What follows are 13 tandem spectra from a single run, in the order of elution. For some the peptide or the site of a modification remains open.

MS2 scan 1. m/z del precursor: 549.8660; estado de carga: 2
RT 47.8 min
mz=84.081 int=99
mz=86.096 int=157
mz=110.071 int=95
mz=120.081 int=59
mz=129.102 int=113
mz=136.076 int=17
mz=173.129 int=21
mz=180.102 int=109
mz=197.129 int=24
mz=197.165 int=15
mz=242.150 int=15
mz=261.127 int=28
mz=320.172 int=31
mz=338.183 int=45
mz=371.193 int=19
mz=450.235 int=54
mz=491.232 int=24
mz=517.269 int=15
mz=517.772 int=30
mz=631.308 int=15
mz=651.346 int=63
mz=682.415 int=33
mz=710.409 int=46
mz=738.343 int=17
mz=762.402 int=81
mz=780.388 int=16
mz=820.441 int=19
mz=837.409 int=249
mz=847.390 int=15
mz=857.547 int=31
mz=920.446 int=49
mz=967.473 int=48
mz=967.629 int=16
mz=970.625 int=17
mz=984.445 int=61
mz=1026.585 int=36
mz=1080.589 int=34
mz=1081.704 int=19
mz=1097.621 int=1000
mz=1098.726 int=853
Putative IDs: {"KLLDLKKQL": "65%"}
Annotated peaks: {"y7": 857.547, "y8": 970.625, "b8": 967.629, "y2-H2O": 242.150, "p": 1098.726, "imm. K-NH3": 84.081, "imm. L/I": 86.096}

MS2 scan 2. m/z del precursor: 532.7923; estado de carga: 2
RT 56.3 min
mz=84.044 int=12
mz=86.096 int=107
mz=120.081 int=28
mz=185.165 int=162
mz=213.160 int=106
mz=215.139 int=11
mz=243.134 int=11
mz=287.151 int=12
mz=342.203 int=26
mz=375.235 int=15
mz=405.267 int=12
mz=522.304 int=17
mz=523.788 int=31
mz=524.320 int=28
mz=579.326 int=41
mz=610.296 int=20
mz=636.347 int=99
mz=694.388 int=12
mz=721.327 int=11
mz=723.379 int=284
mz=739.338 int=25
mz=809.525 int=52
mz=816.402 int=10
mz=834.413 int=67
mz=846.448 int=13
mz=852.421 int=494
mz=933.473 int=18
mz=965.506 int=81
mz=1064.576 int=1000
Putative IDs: {"VLESGGFRSL": "99%"}
Stretches of unproven order: none
Annotated peaks: {"y3": 375.235, "y4": 522.304, "y5": 579.326, "y6": 636.347, "y7": 723.379, "y8": 852.421, "y9": 965.506, "b2": 213.160, "b3": 342.203, "b8": 846.448, "b9": 933.473, "y8-H2O": 834.413, "a2": 185.165, "p-H2O++": 523.788, "p": 1064.576, "int. LE-CO": 215.139, "int. LE": 243.134, "imm. E-H2O": 84.044, "imm. L/I": 86.096, "imm. F": 120.081}

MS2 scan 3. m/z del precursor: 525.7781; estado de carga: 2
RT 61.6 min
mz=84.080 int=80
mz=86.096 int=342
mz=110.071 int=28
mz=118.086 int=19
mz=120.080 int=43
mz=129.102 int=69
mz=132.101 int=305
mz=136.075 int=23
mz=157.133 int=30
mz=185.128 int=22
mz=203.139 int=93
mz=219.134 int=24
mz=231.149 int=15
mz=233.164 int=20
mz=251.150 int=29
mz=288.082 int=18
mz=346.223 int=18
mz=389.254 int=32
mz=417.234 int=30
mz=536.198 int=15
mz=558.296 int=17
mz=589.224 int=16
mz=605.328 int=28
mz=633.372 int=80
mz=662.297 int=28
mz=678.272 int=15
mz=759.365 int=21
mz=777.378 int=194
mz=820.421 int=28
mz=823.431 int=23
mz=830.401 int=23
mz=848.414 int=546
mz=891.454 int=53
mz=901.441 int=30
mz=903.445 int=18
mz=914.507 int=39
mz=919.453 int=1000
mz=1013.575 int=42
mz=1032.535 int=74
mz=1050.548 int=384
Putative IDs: {"KLFTDGDAAL": "99%"}
Stretches of unproven order: K1-F3, T4-D5, G6-D7
Annotated peaks: {"y1": 132.101, "y2": 203.139, "y7": 662.297, "b3": 389.254, "b5": 605.328, "b7": 777.378, "b8": 848.414, "b9": 919.453, "y2-H2O": 185.128, "b7-H2O": 759.365, "b8-H2O": 830.401, "b9-H2O": 901.441, "a8": 820.421, "a9": 891.454, "p": 1050.548, "int. DGD": 288.082, "imm. K-NH3": 84.080, "imm. L/I": 86.096, "imm. F": 120.080}

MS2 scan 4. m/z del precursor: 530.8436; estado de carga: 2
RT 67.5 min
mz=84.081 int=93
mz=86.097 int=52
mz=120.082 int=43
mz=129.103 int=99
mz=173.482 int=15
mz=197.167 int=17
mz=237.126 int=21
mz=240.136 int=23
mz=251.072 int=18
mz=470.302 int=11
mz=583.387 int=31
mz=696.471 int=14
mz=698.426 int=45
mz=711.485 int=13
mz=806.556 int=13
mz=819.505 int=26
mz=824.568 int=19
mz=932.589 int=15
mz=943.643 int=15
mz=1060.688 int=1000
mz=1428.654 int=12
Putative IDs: {"KLLVEKIFA": "90%"}
Stretches of unproven order: L3-E5, F8-A9
Annotated peaks: {"y2": 237.126, "y7": 819.505, "y8": 932.589, "b5": 583.387, "b6": 711.485, "b7": 824.568, "b7-H2O": 806.556, "p": 1060.688, "imm. K-NH3": 84.081, "imm. L/I": 86.097, "imm. F": 120.082}

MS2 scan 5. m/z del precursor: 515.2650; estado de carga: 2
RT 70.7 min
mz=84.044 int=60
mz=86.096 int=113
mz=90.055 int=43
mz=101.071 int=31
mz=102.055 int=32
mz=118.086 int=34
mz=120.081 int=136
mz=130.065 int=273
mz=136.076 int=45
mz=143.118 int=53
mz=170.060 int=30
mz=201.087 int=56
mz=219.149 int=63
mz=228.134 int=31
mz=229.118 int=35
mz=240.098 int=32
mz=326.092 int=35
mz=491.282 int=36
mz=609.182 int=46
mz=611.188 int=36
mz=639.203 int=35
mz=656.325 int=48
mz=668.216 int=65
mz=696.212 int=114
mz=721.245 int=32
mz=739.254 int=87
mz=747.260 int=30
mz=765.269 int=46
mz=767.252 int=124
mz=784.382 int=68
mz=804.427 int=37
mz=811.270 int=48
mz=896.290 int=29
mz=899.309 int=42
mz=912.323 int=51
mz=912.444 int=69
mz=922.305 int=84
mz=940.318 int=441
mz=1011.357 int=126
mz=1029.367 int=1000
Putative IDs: {"GLEQDLQQV": "90%"}
Stretches of unproven order: G1-L6
Annotated peaks: {"y1": 118.086, "b6": 656.325, "b7": 784.382, "b8": 912.444, "y2-H2O": 228.134, "y2-NH3": 229.118, "a2": 143.118, "imm. E-H2O": 84.044, "imm. L/I": 86.096, "imm. Q": 101.071, "imm. E": 102.055}

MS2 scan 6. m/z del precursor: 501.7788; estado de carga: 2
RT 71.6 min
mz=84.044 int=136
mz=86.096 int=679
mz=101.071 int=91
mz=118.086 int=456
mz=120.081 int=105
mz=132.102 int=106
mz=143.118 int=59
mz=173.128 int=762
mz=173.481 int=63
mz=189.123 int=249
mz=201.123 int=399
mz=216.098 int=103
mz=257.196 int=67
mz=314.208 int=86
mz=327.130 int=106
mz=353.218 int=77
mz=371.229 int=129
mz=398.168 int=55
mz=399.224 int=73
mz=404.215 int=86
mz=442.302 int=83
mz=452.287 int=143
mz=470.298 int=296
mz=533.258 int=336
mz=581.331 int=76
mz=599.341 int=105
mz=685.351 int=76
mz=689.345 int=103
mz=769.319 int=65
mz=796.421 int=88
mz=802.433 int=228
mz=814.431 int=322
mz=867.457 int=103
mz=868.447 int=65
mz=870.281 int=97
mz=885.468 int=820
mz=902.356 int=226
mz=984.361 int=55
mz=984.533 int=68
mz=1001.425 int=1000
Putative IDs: {"SILGVESQAV": "99%"}
Stretches of unproven order: S1-I2, S7-Q8
Annotated peaks: {"y1": 118.086, "y2": 189.123, "y4": 404.215, "y5": 533.258, "y7": 689.345, "y8": 802.433, "b2": 201.123, "b3": 314.208, "b4": 371.229, "b5": 470.298, "b6": 599.341, "b8": 814.431, "b9": 885.468, "b4-H2O": 353.218, "b5-H2O": 452.287, "b6-H2O": 581.331, "b8-H2O": 796.421, "b9-H2O": 867.457, "b9-NH3": 868.447, "a2": 173.128, "a5": 442.302, "int. SQ": 216.098, "int. LGVE": 399.224, "imm. E-H2O": 84.044, "imm. L/I": 86.096, "imm. Q": 101.071}

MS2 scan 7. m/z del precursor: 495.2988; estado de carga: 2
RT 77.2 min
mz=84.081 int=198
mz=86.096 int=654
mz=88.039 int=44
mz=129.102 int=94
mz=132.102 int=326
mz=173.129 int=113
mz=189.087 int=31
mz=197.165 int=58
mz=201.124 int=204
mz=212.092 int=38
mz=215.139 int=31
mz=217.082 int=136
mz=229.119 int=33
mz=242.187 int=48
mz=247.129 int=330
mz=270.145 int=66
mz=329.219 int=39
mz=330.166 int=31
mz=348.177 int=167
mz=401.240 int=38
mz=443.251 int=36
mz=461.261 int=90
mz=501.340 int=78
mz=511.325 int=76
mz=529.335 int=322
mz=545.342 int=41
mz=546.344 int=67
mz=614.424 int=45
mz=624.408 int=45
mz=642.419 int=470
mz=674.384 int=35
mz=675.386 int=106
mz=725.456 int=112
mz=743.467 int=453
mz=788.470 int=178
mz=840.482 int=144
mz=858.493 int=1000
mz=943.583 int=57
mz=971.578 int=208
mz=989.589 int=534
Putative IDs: {"KLSSILTDI": "99%"}
Stretches of unproven order: K1-L2, S4-I5
Annotated peaks: {"y1": 132.102, "y2": 247.129, "y3": 348.177, "y4": 461.261, "b2": 242.187, "b3": 329.219, "b5": 529.335, "b6": 642.419, "b7": 743.467, "b8": 858.493, "y2-H2O": 229.119, "y3-H2O": 330.166, "y4-H2O": 443.251, "b5-H2O": 511.325, "b6-H2O": 624.408, "b7-H2O": 725.456, "b8-H2O": 840.482, "a5": 501.340, "a6": 614.424, "p": 989.589, "int. LS-CO": 173.129, "int. TD-CO": 189.087, "int. LS": 201.124, "int. LT": 215.139, "int. TD": 217.082, "int. LSSI": 401.240, "imm. K-NH3": 84.081, "imm. L/I": 86.096, "imm. D": 88.039}

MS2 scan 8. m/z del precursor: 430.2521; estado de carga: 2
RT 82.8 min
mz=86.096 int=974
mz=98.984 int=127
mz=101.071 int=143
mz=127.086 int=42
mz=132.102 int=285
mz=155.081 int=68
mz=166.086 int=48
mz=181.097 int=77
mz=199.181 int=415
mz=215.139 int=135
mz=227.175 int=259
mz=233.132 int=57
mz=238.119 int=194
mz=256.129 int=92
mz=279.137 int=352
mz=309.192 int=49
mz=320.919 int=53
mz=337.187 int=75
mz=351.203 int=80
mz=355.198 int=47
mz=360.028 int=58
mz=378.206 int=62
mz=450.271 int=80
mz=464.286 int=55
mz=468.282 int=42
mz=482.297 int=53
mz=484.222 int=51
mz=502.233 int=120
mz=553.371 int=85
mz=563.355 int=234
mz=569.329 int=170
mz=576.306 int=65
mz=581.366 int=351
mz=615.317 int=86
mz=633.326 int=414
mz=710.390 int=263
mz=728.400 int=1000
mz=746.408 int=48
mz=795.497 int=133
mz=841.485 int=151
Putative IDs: {"LLGPTVM[+15.9949]L": "99%"}
Stretches of unproven order: P4-T5
Annotated peaks: {"y1": 132.102, "y2": 279.137, "y3": 378.206, "y5": 576.306, "y6": 633.326, "y7": 746.408, "b2": 227.175, "b5": 482.297, "b6": 581.366, "b7": 728.400, "y2-CH4SO": 215.139, "y6-CH4SO": 569.329, "y6-H2O": 615.317, "b5-H2O": 464.286, "b6-H2O": 563.355, "b7-H2O": 710.390, "a2": 199.181, "a6": 553.371, "int. GP-CO": 127.086, "int. GP": 155.081, "int. GPT-H2O": 238.119, "int. GPT": 256.129, "int. GPTV": 355.198, "imm. L/I": 86.096}

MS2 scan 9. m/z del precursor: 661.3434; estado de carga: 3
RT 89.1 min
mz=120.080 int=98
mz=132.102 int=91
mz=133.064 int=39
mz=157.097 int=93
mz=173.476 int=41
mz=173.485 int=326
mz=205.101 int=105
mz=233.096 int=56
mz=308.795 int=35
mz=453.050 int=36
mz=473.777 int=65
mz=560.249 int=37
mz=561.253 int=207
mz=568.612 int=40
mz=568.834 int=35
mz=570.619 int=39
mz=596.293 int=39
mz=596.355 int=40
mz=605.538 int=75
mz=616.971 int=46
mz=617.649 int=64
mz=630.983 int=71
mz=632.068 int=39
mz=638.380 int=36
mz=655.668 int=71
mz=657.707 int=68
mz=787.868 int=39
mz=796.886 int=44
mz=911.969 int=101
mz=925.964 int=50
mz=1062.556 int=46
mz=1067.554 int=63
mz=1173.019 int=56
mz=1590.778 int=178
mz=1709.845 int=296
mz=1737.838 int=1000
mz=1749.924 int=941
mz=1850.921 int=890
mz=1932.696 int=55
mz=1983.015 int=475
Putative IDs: {"TMIDRGLQFEERNFLL": "90%"}
Stretches of unproven order: T1-M2, I3-Q8, F9-E10, E11-N13
Annotated peaks: {"y1": 132.102, "y8": 1067.554, "y14": 1749.924, "b2": 233.096, "b10++": 596.293, "b13": 1590.778, "b14": 1737.838, "b15": 1850.921, "b15++": 925.964, "a2": 205.101, "a14": 1709.845, "p-NH3+++": 655.668, "imm. F": 120.080}

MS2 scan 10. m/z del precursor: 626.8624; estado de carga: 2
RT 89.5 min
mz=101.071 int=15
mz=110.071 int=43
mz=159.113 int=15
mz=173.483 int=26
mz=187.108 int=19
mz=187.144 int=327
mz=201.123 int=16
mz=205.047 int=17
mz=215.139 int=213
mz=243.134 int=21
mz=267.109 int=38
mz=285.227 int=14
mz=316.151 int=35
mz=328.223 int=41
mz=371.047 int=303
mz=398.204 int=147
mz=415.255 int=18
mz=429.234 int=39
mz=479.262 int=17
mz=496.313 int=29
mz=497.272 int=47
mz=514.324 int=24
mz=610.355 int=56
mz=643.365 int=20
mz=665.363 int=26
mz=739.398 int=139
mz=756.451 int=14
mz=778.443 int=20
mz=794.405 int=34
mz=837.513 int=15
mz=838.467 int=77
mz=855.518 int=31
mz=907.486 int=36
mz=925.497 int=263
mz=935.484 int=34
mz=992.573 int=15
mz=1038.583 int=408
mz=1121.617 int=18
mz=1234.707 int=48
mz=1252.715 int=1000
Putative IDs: {"TLLSVEIVHEL": "99%"}
Stretches of unproven order: T1-L2
Annotated peaks: {"y3": 398.204, "y4": 497.272, "y5": 610.355, "y6": 739.398, "y7": 838.467, "y8": 925.497, "y9": 1038.583, "b2": 215.139, "b3": 328.223, "b4": 415.255, "b5": 514.324, "b6": 643.365, "b7": 756.451, "b8": 855.518, "b9": 992.573, "b10": 1121.617, "y2-H2O": 243.134, "y4-H2O": 479.262, "y8-H2O": 907.486, "b5-H2O": 496.313, "b8-H2O": 837.513, "a2": 187.144, "p": 1252.715, "int. SV-CO": 159.113, "int. SV": 187.108, "int. LS": 201.123, "int. HE": 267.109, "int. SVE": 316.151, "int. LSVE": 429.234, "imm. H": 110.071}

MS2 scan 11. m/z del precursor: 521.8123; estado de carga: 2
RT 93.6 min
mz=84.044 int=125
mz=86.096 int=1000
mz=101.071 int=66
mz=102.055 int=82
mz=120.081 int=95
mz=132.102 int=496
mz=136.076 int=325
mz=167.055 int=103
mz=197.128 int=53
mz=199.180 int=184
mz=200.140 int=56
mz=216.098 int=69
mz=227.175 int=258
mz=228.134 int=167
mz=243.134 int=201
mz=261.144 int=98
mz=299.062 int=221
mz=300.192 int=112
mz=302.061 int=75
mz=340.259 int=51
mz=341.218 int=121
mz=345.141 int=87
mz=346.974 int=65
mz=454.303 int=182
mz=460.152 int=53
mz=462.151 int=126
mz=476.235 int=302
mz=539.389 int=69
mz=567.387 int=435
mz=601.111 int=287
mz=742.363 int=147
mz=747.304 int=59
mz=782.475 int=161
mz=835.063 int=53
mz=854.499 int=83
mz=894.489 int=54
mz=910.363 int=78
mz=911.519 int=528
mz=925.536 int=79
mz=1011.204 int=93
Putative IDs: {"ILINISQEL": "95%"}
Stretches of unproven order: S6-Q7
Annotated peaks: {"y1": 132.102, "y2": 261.144, "y4": 476.235, "b2": 227.175, "b3": 340.259, "b4": 454.303, "b5": 567.387, "b7": 782.475, "b8": 911.519, "y2-H2O": 243.134, "b8-NH3": 894.489, "a2": 199.180, "a5": 539.389, "int. IN-CO": 200.140, "int. SQ": 216.098, "int. IN": 228.134, "int. LIN": 341.218, "int. SQE": 345.141, "imm. E-H2O": 84.044, "imm. L/I": 86.096, "imm. Q": 101.071, "imm. E": 102.055}

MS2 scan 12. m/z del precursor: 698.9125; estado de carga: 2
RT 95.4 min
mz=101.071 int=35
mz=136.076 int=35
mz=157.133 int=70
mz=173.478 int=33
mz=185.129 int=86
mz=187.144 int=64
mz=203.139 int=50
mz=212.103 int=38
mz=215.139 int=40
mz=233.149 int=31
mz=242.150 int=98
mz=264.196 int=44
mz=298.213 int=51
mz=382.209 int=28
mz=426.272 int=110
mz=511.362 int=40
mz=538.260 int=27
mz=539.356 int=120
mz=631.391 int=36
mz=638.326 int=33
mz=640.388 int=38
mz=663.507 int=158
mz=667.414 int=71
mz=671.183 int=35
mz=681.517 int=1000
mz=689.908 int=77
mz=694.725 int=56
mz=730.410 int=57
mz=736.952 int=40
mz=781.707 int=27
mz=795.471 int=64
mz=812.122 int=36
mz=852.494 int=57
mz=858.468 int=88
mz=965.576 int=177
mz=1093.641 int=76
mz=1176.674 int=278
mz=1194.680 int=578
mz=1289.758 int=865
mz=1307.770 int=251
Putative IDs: {"ALLQIQQGLQTLA": "99%"}
Stretches of unproven order: A1-L2
Annotated peaks: {"y2": 203.139, "y7": 730.410, "y8": 858.468, "b2": 185.129, "b3": 298.213, "b4": 426.272, "b5": 539.356, "b6": 667.414, "b7": 795.471, "b8": 852.494, "b9": 965.576, "b10": 1093.641, "b11": 1194.680, "b12": 1307.770, "b11-H2O": 1176.674, "b12-H2O": 1289.758, "a2": 157.133, "a5": 511.362, "p-H2O++": 689.908, "int. TL-CO": 187.144, "int. TL": 215.139, "int. LQ": 242.150, "imm. Q": 101.071}

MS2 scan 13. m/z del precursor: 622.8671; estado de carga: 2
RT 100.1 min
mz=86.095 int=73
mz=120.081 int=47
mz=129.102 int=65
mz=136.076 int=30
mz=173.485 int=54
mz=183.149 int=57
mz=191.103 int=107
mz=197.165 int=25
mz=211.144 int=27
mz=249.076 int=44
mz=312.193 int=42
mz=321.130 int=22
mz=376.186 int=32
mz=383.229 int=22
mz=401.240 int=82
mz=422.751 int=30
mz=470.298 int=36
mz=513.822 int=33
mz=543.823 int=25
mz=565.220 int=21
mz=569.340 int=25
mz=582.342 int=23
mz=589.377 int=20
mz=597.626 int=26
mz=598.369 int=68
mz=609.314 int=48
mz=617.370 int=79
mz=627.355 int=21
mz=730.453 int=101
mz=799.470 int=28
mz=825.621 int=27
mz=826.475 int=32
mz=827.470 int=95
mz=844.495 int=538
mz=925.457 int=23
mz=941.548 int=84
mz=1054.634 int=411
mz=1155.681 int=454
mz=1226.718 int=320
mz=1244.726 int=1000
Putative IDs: {"KILDFLNPLTA": "99%"}
Stretches of unproven order: K1-D4
Annotated peaks: {"y2": 191.103, "y4": 401.240, "b4": 470.298, "b5": 617.370, "b6": 730.453, "b7": 844.495, "b7++": 422.751, "b8": 941.548, "b9": 1054.634, "b10": 1155.681, "y4-H2O": 383.229, "b7-NH3": 827.470, "b10-H2O++": 569.340, "p": 1244.726, "int. PL-CO": 183.149, "int. PL": 211.144, "int. PLT": 312.193, "int. LDF": 376.186, "imm. L/I": 86.095, "imm. F": 120.081}

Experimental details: The sample was prepared from Homo sapiens. Experimental condition: run type: fraction series; strain: SK-N-MC expressing HLA-A*02:01; material: cells; health: Ewing sarcoma; treatment: untreated; extract: HLA class I peptides (bb7.2 immunoprecipitation); fraction: 10. Prep note: protease digestion skipped. Instrument of acquisition: Orbitrap Fusion.